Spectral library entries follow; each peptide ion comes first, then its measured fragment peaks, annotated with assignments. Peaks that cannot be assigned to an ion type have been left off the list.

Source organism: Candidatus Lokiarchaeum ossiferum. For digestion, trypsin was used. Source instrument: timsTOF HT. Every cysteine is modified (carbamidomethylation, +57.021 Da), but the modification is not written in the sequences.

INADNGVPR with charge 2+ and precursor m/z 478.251
(272.174 13) y2,
(355.682 6) y7-H2O 2+,
(397.170 9) b4-NH3,
(413.197 6) y8-NH3 2+,
(428.264 16) y4,
(469.246 7) p-H2O 2+,
(525.274 13) y5-NH3,
(542.307 47) y5,
(657.332 50) y6,
(728.366 100) y7,
(825.387 33) y8-NH3,
(842.415 85) y8
Confidence: 99%

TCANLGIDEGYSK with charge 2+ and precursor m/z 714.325
(333.126 23) b3,
(447.161 23) b4,
(454.224 10) y4,
(543.222 10) b5-NH3,
(560.252 30) b5,
(583.271 12) y5,
(698.298 26) y6,
(705.819 35) p-NH3 2+,
(811.388 13) y7,
(868.407 100) y8,
(981.496 25) y9,
(1095.522 21) y10,
(1166.563 66) y11
Confidence: 99%